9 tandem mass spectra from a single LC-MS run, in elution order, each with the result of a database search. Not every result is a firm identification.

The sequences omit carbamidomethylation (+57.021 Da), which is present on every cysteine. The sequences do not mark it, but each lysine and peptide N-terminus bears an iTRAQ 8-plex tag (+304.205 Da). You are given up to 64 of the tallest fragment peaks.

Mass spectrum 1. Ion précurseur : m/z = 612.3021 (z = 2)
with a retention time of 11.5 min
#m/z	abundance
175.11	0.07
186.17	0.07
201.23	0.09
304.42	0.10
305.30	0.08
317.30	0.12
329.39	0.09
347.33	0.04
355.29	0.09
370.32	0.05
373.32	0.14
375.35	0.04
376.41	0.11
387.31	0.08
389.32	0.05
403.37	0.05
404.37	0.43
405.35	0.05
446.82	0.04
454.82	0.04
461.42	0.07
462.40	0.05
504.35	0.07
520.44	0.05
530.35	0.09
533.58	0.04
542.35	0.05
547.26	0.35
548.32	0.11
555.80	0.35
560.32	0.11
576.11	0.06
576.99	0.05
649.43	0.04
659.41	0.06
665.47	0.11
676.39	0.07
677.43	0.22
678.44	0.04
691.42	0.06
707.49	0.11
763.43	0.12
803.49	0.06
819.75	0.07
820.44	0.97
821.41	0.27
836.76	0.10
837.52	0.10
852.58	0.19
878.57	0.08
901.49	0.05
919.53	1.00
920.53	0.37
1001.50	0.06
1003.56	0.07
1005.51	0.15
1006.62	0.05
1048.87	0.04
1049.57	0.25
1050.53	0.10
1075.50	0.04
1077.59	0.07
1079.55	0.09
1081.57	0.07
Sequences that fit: {"VGSECPDR": 0.90}
Monoisotopic mass: 1222.5919 Da; Precursor neutral mass: 1222.590 Da
Assigned peaks:
175.11: y1
370.32: y3-NH3
373.32: y6-H2O(2+)
376.41: a1
387.31: y3
404.37: b1
405.35: b1+i
461.42: b2
520.44: a3
530.35: b3-H2O or y4-NH3
547.26: y4
649.43: a4
676.39: y5
677.43: b4
678.44: b4+i
763.43: y6
820.44: y7
821.41: y7+i
837.52: b5
1049.57: b7
1050.53: b7+i

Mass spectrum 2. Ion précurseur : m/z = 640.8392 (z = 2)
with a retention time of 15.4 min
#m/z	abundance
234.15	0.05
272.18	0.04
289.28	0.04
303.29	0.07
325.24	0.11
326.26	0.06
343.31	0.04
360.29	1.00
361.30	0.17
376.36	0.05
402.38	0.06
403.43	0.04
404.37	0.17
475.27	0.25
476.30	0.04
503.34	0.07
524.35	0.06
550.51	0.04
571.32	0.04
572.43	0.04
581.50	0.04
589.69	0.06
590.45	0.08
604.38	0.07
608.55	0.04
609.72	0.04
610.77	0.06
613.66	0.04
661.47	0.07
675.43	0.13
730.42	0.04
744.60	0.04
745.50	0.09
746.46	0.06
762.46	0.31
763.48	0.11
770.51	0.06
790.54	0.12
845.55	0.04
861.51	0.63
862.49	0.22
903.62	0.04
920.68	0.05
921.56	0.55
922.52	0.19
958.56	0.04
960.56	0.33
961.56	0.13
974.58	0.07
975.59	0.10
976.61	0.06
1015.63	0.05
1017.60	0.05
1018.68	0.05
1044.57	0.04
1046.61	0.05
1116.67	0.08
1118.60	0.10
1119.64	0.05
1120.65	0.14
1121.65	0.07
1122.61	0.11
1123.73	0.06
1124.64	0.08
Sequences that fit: unassigned
Precursor neutral mass: 1279.664 Da

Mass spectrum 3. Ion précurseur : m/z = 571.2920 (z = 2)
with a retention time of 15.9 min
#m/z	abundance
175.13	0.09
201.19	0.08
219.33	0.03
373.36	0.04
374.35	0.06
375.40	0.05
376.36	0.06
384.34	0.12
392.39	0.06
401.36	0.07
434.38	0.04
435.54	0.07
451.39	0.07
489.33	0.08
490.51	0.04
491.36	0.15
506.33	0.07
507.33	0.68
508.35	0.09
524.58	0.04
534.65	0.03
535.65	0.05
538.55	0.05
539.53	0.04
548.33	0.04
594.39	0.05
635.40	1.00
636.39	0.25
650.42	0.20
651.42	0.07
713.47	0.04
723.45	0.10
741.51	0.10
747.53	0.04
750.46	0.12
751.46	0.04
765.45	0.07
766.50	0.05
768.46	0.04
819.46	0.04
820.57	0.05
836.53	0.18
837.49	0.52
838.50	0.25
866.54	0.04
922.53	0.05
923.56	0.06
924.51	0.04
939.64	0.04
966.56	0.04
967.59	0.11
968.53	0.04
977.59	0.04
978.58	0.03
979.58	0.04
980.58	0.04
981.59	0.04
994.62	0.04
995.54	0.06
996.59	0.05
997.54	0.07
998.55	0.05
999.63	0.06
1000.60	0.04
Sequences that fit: {"SDSFPER": 0.80}
Precursor neutral mass: 1140.569 Da
Assigned peaks:
175.13: y1
384.34: y3-NH3
392.39: b1
401.36: y3
489.33: b2-H2O
507.33: b2
508.35: b2+i
548.33: y4
594.39: b3
635.40: y5
636.39: y5+i
713.47: a4
723.45: b4-H2O
741.51: b4
750.46: y6
751.46: y6+i
820.57: b5-H2O
967.59: b6
968.53: b6+i

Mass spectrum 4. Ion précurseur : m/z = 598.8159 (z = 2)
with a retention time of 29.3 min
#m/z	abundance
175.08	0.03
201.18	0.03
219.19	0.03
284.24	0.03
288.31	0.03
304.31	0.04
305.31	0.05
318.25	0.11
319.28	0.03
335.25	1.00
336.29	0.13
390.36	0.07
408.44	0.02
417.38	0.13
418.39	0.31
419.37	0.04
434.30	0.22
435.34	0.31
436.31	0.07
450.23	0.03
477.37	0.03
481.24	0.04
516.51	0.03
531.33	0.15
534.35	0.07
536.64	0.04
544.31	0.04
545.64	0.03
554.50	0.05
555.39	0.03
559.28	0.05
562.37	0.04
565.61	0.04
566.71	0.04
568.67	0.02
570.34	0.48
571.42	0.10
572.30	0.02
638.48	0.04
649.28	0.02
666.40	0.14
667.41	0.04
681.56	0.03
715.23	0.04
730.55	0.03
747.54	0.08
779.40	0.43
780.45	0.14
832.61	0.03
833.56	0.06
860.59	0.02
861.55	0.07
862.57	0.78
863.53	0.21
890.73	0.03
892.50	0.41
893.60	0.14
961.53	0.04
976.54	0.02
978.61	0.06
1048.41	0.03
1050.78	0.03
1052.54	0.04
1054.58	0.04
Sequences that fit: {"IISEDCR": 0.65}
Precursor neutral mass: 1195.617 Da
Assigned peaks:
175.08: y1
318.25: y2-NH3
335.25: y2
418.39: b1
419.37: b1+i
450.23: y3
531.33: b2
649.28: y5-NH3
666.40: y5
667.41: y5+i
747.54: b4
779.40: y6
780.45: y6+i
862.57: b5
863.53: b5+i

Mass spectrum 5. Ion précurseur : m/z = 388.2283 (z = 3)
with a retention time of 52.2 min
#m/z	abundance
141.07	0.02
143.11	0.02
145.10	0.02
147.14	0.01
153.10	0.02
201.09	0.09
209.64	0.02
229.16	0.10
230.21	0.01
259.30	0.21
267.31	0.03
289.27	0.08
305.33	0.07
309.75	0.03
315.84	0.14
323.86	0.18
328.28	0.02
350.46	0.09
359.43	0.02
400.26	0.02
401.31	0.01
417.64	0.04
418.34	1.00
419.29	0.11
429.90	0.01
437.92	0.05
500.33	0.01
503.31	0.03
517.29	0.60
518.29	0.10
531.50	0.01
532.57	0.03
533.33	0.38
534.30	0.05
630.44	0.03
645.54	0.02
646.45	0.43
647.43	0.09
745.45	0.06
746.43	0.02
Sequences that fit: {"VELVENR": 0.50, "IDIVENR": 0.30}
The fragments do not clearly separate these candidates.
Precursor neutral mass: 1161.663 Da
Assigned peaks (top candidate):
209.64: y3(2+)
259.30: y4(2+)
289.27: y2
315.84: y5(2+)
323.86: b3(2+)
418.34: y3
419.29: y3+i
437.92: b5(2+)
517.29: y4
518.29: y4+i
533.33: b2
534.30: b2+i
630.44: y5
646.45: b3
647.43: b3+i
745.45: b4
746.43: b4+i

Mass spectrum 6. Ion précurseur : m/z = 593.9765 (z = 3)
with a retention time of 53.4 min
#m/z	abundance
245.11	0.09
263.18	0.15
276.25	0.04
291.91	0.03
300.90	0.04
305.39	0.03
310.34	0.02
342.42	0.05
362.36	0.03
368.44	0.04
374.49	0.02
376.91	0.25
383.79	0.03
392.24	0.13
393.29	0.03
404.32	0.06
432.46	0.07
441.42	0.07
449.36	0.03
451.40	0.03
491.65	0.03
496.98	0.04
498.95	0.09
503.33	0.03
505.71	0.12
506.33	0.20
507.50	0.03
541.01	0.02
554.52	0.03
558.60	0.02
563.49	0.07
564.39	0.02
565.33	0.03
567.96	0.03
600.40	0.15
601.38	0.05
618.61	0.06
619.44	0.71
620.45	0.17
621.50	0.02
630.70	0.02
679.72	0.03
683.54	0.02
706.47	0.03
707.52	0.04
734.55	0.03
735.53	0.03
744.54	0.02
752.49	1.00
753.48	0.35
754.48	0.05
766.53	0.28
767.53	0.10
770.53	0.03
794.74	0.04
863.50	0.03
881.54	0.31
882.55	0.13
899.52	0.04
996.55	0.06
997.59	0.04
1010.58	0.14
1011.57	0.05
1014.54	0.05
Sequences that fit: none found
Precursor neutral mass: 1778.908 Da

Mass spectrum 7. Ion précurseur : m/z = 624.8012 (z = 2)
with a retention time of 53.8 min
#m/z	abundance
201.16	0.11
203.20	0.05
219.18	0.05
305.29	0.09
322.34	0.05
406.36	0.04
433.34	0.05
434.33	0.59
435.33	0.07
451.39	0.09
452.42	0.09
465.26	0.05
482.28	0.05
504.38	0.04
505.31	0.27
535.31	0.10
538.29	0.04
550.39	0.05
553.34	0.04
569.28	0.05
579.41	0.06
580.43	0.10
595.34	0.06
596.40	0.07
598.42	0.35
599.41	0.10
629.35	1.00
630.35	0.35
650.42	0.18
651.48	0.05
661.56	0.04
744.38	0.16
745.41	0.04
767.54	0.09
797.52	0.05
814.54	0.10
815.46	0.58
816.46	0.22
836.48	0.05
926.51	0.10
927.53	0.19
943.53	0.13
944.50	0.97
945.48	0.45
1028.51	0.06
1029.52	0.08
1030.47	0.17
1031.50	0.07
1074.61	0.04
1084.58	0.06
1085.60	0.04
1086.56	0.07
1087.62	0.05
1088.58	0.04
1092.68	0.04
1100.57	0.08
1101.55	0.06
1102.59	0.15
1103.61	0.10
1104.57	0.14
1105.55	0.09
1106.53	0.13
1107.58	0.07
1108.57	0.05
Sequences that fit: {"EADFCFR": 0.90}
Monoisotopic mass: 1247.5912 Da; Protein match: Vacuolar protein sorting-associated protein 18 homolog (Vps18, F7F0E9); Precursor neutral mass: 1247.588 Da
Assigned peaks:
305.29: y2-NH3
322.34: y2
406.36: a1
434.33: b1
435.33: b1+i
465.26: y3-NH3
482.28: y3
505.31: b2
629.35: y4
630.35: y4+i
744.38: y5
745.41: y5+i
767.54: b4
815.46: y6
816.46: y6+i
927.53: b5
1074.61: b6

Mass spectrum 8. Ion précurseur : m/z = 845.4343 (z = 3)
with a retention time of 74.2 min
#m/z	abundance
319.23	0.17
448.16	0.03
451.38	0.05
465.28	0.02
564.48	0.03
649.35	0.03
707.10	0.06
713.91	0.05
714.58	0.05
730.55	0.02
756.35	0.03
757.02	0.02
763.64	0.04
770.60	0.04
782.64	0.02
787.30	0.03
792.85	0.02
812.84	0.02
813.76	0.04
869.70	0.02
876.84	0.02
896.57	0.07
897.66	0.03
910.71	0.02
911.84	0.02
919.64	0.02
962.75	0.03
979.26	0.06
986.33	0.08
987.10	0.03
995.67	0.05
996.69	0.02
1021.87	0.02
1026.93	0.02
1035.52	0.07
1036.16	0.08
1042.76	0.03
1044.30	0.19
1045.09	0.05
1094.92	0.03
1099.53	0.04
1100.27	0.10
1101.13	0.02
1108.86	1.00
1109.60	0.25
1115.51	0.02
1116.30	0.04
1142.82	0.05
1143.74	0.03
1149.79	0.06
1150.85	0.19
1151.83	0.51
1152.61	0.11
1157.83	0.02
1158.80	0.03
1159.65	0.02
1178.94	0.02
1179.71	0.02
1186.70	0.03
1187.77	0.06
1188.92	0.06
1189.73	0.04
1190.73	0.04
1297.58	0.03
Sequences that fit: unassigned
Precursor neutral mass: 2533.281 Da

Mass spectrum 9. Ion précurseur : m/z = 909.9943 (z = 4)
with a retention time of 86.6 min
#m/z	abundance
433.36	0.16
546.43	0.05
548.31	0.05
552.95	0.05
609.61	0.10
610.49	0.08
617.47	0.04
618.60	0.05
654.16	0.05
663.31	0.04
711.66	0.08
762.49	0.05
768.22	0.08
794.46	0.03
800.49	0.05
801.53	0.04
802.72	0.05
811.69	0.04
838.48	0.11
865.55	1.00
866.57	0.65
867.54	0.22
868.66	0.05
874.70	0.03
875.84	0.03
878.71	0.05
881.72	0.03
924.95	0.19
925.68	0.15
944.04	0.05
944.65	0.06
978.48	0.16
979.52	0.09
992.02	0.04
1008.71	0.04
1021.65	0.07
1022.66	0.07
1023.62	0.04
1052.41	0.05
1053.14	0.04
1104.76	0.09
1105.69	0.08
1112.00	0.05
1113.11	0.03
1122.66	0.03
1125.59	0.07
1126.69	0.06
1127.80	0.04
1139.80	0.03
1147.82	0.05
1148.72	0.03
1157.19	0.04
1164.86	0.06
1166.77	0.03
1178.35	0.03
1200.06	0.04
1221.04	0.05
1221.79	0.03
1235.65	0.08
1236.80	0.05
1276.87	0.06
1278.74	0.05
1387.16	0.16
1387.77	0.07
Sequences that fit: {"QLAGM[Oxidation]SLTIADLSEVDKDFIPGLM[Oxidation]YIR": 0.98}
Monoisotopic mass: 3635.9404 Da; Protein match: E3 ubiquitin-protein ligase HERC2 (Herc2, A0A0G2JUC9); Precursor neutral mass: 3635.948 Da
Assigned peaks:
433.36: b1 or y7(2+)
546.43: b2
617.47: b3
711.66: b11(2+) or y5
865.55: y7
866.57: y7+i
925.68: b15(2+)
944.04: y13(2+)
978.48: y8
979.52: y8+i
1008.71: y14(2+)
1021.65: b7
1104.76: b8-H2O
1122.66: b8
1125.59: y9
1235.65: b9
1236.80: b9+i
1387.16: b20(2+)

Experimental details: Taxonomy: Rattus rattus. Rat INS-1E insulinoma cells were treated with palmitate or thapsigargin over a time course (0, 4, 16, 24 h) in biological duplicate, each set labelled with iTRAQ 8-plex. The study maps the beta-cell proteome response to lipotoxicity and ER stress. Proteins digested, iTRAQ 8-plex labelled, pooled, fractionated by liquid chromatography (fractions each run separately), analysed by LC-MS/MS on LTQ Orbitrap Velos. The proteins had been digested by trypsin. Tandem mass spectra were obtained on LTQ Orbitrap Velos by means of CID fragmentation. Fragment tolerance: 0.5 m/z.